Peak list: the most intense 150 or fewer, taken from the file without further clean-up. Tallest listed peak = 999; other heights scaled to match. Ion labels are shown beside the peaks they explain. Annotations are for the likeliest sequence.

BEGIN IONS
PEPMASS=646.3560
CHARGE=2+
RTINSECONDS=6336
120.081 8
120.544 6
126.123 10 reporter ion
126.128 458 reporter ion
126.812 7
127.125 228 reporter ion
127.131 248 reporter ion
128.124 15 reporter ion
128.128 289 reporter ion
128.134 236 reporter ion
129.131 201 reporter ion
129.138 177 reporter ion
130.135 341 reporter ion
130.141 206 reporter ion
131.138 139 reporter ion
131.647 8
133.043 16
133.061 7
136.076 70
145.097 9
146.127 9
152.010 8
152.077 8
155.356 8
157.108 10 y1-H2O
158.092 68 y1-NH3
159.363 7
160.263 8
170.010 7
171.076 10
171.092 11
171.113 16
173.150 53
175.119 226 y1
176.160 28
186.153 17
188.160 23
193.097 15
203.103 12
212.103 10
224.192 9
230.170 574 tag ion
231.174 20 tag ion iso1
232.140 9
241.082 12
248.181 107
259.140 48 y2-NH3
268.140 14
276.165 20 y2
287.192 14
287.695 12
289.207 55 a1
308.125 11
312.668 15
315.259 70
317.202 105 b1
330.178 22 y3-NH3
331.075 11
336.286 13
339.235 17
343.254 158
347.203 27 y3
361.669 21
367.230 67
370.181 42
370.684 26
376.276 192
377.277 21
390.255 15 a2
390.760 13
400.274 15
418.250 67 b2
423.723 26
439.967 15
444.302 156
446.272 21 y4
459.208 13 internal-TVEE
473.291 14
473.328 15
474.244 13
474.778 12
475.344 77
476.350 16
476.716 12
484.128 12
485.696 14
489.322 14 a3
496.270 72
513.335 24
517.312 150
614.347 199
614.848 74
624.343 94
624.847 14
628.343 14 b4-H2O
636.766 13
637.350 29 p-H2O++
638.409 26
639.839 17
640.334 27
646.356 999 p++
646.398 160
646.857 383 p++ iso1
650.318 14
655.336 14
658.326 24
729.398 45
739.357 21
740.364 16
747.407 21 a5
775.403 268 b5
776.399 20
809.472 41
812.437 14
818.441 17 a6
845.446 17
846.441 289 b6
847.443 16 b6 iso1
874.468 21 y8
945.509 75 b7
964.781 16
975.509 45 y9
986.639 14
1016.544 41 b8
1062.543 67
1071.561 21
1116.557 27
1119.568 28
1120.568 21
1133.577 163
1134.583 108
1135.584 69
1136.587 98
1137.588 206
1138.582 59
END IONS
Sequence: [TMT6plex]-STVEEAVATR 99%
Calculated monoisotopic mass: 1290.6982 Da; Matched intensity: 63%; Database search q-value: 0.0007; Source protein: Apoptotic chromatin condensation inducer in the nucleus (ACIN1, Q9UKV3); Residues: 1057-1066; Organism: Homo sapiens; Measured neutral mass: 1290.697 Da; Termini: one end was not made by the enzyme; Residues the ladder does not order: V3-E5

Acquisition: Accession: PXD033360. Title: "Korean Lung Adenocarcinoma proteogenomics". Sample: Homo sapiens. Conditions of this sample: material: lung tissue; clinical group: never-smoker lung adenocarcinoma without EGFR or ALK alteration; extract: tryptic peptides, high-pH reversed-phase fraction, global proteome; fraction: 17. Proteolytic enzyme: trypsin. Peptides were fragmented with HCD and the spectra were recorded on Q Exactive.